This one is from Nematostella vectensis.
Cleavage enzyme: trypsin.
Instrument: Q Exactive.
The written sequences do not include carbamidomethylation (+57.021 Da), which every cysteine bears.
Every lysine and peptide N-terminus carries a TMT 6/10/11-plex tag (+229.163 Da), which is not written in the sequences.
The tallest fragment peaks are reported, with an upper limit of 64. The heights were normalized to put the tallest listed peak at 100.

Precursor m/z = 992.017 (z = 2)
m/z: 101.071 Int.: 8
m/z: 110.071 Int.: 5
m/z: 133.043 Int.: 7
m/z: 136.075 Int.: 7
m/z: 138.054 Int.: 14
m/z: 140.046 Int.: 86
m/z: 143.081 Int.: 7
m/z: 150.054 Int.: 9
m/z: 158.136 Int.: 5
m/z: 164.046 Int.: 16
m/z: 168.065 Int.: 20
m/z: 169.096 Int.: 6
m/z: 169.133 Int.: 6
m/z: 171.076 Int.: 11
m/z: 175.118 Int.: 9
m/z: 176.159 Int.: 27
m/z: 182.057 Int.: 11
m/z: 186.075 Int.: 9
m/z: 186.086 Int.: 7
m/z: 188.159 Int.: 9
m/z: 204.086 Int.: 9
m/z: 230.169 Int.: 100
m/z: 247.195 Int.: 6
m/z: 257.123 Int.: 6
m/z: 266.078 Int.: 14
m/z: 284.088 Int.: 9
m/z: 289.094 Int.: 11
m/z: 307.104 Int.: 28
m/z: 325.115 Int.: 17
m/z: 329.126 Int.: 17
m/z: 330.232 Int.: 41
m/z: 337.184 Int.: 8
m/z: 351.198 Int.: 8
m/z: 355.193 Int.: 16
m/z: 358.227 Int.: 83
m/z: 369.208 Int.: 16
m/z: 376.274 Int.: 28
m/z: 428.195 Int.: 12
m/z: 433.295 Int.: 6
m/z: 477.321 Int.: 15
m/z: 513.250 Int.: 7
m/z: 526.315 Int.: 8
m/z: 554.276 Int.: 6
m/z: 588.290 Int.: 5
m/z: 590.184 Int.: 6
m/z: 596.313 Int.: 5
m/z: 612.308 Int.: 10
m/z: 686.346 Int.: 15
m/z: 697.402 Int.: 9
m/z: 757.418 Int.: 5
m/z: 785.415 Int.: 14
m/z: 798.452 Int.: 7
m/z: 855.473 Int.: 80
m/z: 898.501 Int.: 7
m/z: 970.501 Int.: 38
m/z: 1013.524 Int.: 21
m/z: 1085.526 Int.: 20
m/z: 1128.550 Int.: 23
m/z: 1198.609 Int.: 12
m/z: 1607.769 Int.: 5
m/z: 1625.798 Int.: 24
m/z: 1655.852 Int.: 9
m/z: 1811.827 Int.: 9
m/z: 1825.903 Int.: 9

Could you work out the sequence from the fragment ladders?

For precursor m/z 992.017 and charge 2+: neutral mass 1982.019 Da.

The y series is read from the C-terminus and starts from water plus a proton (19.018):
y1 376.274: +357.256 = K(+229.16)
y2 477.321: +101.047 = T
y4 697.402: +220.081 = a gap that fits G + Y (order open)
y5 798.452: +101.050 = T
y6 855.473: +57.021 = G
y7 970.501: +115.028 = a mass that would fit D
y8 1085.526: +115.025 = D
y9 1198.609: +113.083 = L/I
y? 1625.798: +427.189 = an unresolved gap
MH+ minus the last y ion: 357.23 = Q with the terminal +229.16

From a start of one proton (1.007), the b ions read from the N-terminal end:
b1 358.227: +357.220 = Q with the terminal +229.16
b3 526.315: +168.088 = a gap that fits A + P (order open)
b4 686.346: +160.031 = C(+57.02)
b5 785.415: +99.069 = V
b6 898.501: +113.086 = L/I
b7 1013.524: +115.023 = D
b8 1128.550: +115.026 = a mass that would fit D

These singly charged ions give only part of the sequence: Q[gap 168.088]CVLD[gap 115.026]GT[gap 220.081]TK. I and L are not distinguished.

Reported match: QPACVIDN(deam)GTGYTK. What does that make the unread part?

- PA: calculated 168.090, observed 168.088
- N(deam): calculated 115.027, observed 115.026
- GY: calculated 220.085, observed 220.081
The whole peptide comes to 1982.018 Da, against 1982.019 measured.

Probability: 0.99
Peak labels: 101.071 immonium Q | 133.043 immonium C(cam) | 136.075 immonium Y | 169.096 internal PA | 230.169 tag ion | 329.126 internal PAC | 330.232 a1 | 358.227 b1 | 376.274 y1 | 428.195 internal PACV | 477.321 y2 | 526.315 b3 | 686.346 b4 | 697.402 y4 | 757.418 a5 | 785.415 b5 | 798.452 y5 | 855.473 y6 | 898.501 b6 | 970.501 y7 | 1013.524 b7 | 1085.526 y8 | 1128.550 b8 | 1198.609 y9 | 1625.798 y13